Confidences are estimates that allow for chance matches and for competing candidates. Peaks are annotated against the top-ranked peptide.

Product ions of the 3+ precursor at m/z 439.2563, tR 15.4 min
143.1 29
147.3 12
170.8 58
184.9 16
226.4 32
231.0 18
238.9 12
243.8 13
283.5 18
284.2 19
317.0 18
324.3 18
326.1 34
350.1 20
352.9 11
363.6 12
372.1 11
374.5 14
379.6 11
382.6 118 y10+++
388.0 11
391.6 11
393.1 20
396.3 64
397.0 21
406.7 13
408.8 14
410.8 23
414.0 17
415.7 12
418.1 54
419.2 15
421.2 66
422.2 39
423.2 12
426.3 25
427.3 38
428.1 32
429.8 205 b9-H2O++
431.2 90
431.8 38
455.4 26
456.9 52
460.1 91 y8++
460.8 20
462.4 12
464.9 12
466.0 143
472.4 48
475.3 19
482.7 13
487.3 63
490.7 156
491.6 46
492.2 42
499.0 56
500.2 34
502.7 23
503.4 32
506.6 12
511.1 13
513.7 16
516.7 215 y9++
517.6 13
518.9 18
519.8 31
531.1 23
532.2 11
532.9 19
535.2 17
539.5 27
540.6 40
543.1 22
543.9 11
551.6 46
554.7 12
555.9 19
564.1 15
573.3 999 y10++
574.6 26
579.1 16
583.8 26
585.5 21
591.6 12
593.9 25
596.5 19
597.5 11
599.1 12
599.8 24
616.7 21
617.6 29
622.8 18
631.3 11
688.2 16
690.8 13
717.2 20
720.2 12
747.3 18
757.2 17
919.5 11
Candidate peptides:
1. AVIIATGSYHRK | 99%
PTMs: none
Elemental formula: C59H98N18O16
Share of listed intensity explained: 39%
Backbone bonds with an ion: 3 of 11
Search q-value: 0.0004
From protein: Thioredoxin reductase (C8U37_106132, A0A2T5IMF8)
Measured neutral mass: 1314.747 Da

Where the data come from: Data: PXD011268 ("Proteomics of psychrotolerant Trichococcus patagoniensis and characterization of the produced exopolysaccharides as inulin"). organism=Trichococcus patagoniensis. Sample details: strain: DSM 18806T; material: cells; treatment: growth at 30 °C; extract: French press lysate, in-gel tryptic digest; fraction: gel slice c. Digestion of the proteins employed trypsin. The fragmentation method was CID, and the measurements were made on LTQ Orbitrap. Fragment tolerance: 0.5 m/z.